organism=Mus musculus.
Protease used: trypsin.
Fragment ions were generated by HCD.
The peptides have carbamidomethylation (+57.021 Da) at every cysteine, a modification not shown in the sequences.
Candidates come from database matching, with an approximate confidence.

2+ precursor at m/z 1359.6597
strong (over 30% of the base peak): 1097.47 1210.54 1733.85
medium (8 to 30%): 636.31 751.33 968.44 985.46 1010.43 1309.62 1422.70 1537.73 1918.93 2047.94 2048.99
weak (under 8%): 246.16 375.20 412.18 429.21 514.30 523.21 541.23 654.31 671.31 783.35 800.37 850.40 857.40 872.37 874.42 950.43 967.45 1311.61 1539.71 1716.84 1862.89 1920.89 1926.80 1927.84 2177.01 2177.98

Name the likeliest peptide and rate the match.
ISNGGLEEGQPVDLVLSCVDNFEAR
Chance of being right: 99%

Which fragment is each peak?
1733.85 y15 | 1210.54 y10 | 1097.47 y9 | 1537.73 y13 | 1918.93 y17 | 636.31 y5 | 1309.62 y11 | 1010.43 y8 | 985.46 b10 | 1422.70 y12 | 751.33 y6 | 968.44 b10-17 | 2047.94 y18 | 246.16 y2 | 967.45 b10-18 | 2177.01 y19 | 1716.84 y15-17 | 850.40 y7 | 375.20 y3 | 412.18 b5-17 | 800.37 b8 | 429.21 b5 | 654.31 b7-17 | 783.35 b8-17 | 857.40 b9

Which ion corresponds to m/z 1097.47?
Ion y9 is the peak at m/z 1097.47: the last 9 residues (SCVDNFEAR), charge 1+.

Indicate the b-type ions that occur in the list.
b5, b8, b9 and b10.